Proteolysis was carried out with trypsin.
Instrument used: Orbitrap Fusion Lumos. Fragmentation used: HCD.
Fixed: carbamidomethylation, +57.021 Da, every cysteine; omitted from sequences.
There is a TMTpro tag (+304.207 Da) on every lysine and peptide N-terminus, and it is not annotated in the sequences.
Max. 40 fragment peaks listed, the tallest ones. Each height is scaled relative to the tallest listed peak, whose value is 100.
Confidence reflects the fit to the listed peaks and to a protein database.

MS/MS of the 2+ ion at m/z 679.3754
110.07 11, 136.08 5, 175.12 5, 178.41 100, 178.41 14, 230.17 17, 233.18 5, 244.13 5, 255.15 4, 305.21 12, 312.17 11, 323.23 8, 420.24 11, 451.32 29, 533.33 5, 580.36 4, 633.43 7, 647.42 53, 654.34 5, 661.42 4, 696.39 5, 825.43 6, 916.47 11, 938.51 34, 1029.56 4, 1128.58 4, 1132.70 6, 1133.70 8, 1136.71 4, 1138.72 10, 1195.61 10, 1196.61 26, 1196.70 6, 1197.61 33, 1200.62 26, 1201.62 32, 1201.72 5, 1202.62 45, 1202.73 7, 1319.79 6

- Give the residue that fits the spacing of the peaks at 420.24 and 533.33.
  Subtraction gives 113.09, which matches the residue mass of leucine or isoleucine (L/I) (113.08).

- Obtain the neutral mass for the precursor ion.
  The neutral mass is 1356.736 Da, from (m/z − 1.00728) × 2.

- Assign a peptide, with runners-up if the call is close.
  DIYYGIGPR (99%)

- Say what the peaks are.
  136.08 -> Y immonium, 175.12 -> y1, 255.15 -> y2-NH3, 305.21 -> cleaved tag, 312.17 -> y3-NH3, 420.24 -> b1, 533.33 -> b2, 696.39 -> b3, 825.43 -> y7, 916.47 -> b5, 938.51 -> y8, 1029.56 -> b6

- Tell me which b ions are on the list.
  b1, b2, b3, b5 and b6.

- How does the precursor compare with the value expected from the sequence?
  theoretical_mz=679.3754; error=0.0 ppm.

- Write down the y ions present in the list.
  y1, y7 and y8.